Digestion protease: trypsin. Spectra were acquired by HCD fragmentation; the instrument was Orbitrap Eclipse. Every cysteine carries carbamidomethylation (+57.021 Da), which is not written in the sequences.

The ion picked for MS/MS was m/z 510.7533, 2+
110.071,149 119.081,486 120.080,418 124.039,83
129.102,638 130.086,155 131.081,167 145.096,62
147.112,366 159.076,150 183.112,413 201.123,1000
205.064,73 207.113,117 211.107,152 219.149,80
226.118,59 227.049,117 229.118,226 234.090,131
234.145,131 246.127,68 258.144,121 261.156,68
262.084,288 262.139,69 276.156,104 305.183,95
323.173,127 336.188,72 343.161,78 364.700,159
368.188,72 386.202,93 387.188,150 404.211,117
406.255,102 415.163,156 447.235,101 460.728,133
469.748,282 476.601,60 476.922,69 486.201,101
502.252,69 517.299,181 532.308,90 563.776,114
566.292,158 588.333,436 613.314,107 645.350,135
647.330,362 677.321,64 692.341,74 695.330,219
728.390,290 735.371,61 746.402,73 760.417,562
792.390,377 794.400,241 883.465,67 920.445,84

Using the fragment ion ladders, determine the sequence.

At charge 2+, a precursor m/z of 510.7533 gives a neutral mass of 1019.492 Da.

Beginning at water plus a proton (19.018), read the y ions from the C-terminus:
y1 147.112: +128.094 = K
y2 276.156: +129.044 = E
y3 404.211: +128.055 = Q
y4 517.299: +113.088 = L/I
y5 588.333: +71.034 = A
y6 735.371: +147.038 = M(+15.99)
y7 792.390: +57.019 = G
MH+ exceeds the last y ion by 228.11, corresponding to a gap that may be D + L/I, or E + V, or M + P (this step gives no order)

Partial sequence: (228.11 Da)GM[Oxidation]ALQEK. Read L as L or I.

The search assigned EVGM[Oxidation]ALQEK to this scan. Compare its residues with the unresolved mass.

EV weighs 228.111, for the gap of 228.11.
The peptide's calculated mass is 1019.496 Da.

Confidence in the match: very strong
Fragment annotation: y(1) (147.112) | y(2) (276.156) | y(3) (404.211) | y(4) (517.299) | y(5) (588.333) | y(6) (735.371) | y(6) 2+ (368.188) | y(7) (792.390) | b(2) (229.118) | y(1)-H2O (129.102) | y(1)-NH3 (130.086) | y(3)-H2O (386.202) | y(3)-NH3 (387.188) | y(6)-CH4SO 2+ (336.188) | y(7)-CH4SO (728.390) | b(2)-H2O (211.107) | b(4)-H2O (415.163) | b(5)-H2O (486.201) | a(2) (201.123) | a(3) (258.144)
Further peaks fit a co-eluting peptide: TCLDNLASK, charge 2, m/z 511.25; its peaks: y(2) (234.145) | b(2) (262.084) | y(3) (305.183) | y(5) (532.308) | y(6) (647.330) | y(7) (760.417) | y(8) (920.445)